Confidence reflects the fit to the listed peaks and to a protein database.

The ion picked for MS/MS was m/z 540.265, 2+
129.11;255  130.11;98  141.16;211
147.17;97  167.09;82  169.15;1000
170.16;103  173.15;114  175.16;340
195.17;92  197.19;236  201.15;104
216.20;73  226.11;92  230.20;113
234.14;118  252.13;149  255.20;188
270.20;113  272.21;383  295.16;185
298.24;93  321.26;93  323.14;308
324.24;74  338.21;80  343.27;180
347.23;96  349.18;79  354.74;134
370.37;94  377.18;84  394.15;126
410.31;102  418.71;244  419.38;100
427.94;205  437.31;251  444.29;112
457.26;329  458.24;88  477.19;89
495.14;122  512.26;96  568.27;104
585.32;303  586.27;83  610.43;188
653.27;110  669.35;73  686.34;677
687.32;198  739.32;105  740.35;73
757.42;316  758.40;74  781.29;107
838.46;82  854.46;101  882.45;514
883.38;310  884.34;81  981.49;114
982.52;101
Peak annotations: 175.16 [y1]; 272.21 [y2]; 343.27 [y3]; 457.26 [y4]; 585.32 [y5]; 686.34 [y6]; 757.42 [y7]; 854.46 [y8]; 427.94 [y8++]; 226.11 [b2]; 323.14 [b3]; 394.15 [b4]; 495.14 [b5]; 568.27 [y5-NH3]; 669.35 [y6-NH3]; 377.18 [b4-NH3]; 477.19 [b5-H2O]; 295.16 [a3]; 458.24 [y4 M+1]; 586.27 [y5 M+1]; 687.32 [y6 M+1]; 758.40 [y7 M+1]
Plausible peptides:
#1 (-nh3)-QNPATQNAPR (99%)
Modified residues: ammonia loss on the N-terminus
Calculated monoisotopic mass: 1078.5156 Da
Bond coverage: 8 of 9
Organism: Mus musculus
Precursor neutral mass: 1078.515 Da
Order not fixed by the main ion series: Q1-N2

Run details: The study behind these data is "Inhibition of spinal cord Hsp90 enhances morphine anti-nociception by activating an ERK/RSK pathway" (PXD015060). The sample material stems from Mus musculus. Sample details: material: spinal cord lysate; extract: SDS-PAGE gel slice, in-gel trypsin digest. MS used: Orbitrap Fusion Lumos. Fragment masses are of low resolution, good to about 0.5 m/z.